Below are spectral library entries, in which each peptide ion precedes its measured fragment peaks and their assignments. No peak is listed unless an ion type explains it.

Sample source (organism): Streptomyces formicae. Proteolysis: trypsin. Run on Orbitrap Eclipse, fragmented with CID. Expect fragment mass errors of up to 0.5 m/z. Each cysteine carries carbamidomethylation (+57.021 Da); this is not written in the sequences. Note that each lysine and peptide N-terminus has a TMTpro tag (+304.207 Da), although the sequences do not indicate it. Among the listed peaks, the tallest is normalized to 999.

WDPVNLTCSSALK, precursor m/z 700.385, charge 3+
"451.30","799" y1;"491.31","16" b1;"515.24","28" b6++;
"556.84","25" b7-H2O++;"564.39","921" y2;"565.33","202" y2 iso1;
"565.82","83" b7++;"635.44","122" y3;"636.84","122" b8-H2O++;
"645.77","25" b8++;"722.51","32" y4;"723.80","88" b10-H2O++;
"732.82","25" b10++;"759.28","999" b11-H2O++;"768.33","196" b11++;
"802.47","55" b4;"809.50","31" y5;"825.36","517" b12++;
"916.39","26" b5;"969.48","22" y6;"1029.55","76" b6;
"1030.49","32" b6 iso1;"1130.56","44" b7;"1131.49","24" b7 iso1
Certainty: almost certain

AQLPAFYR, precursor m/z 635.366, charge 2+
"321.14","139" y2-NH3;"338.14","69" y2;"348.26","98" a1;
"376.21","370" b1;"468.30","163" y3-NH3;"485.21","50" y3;
"504.28","476" b2;"556.38","101" y4;"589.31","135" a3;
"617.41","999" b3;"618.29","121" b3 iso1;"626.36","359" p-H2O++;
"653.32","545" y5;"766.37","278" y6;"785.49","436" b5;
"877.36","67" y7-NH3;"894.50","616" y7;"932.56","622" b6;
"933.47","52" b6 iso1;"1095.52","406" b7;"1096.58","85" b7 iso1
Certainty: almost certain

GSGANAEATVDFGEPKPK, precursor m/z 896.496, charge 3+
"381.71","95" b6++;"446.20","103" b7++;"481.69","80" b8++;
"506.25","82" b3;"523.24","147" b9-H2O++;"530.36","99" y2-H2O;
"532.35","92" b9++;"539.39","999" y4++;"548.43","770" y2;
"549.35","141" y2 iso1;"572.89","196" b10-H2O++;"577.28","128" b4;
"632.40","146" y6++;"691.36","184" b5;"705.93","728" y7++;
"762.36","256" b6;"863.56","263" y10++;"962.49","240" b8;
"1045.53","94" b9-H2O;"1063.51","137" b9;"1070.54","608" b16++;
"1077.69","967" y4;"1078.70","292" y4 iso1;"1144.60","95" b10-H2O;
"1162.57","164" b10;"1263.70","393" y6;"1277.62","738" b11;
"1278.63","280" b11 iso1;"1410.83","103" y7;"1424.67","152" b12;
"1481.71","73" b13;"1525.84","218" y8;"1526.86","81" y8 iso1;
"1610.68","512" b14;"1611.71","325" b14 iso1
Certainty: almost certain

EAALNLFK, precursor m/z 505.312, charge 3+
"299.65","53" y2++;"345.19","54" b4++;"356.21","37" y3++;
"402.21","215" b5++;"413.27","62" y4++;"449.72","27" b6-H2O++;
"451.29","531" y1;"452.30","56" y1 iso1;"458.71","999" b6++;
"469.74","36" y5++;"477.25","62" a2;"487.26","105" b2-H2O;
"488.32","39" b2-H2O iso1;"532.33","295" b7++;"576.30","82" b3;
"577.27","22" b3 iso1;"598.37","694" y2;"689.40","61" b4;
"690.29","12" b4 iso1;"711.57","24" y3;"803.45","216" b5;
"804.46","81" b5 iso1;"916.45","26" b6;"917.52","17" b6 iso1
Certainty: almost certain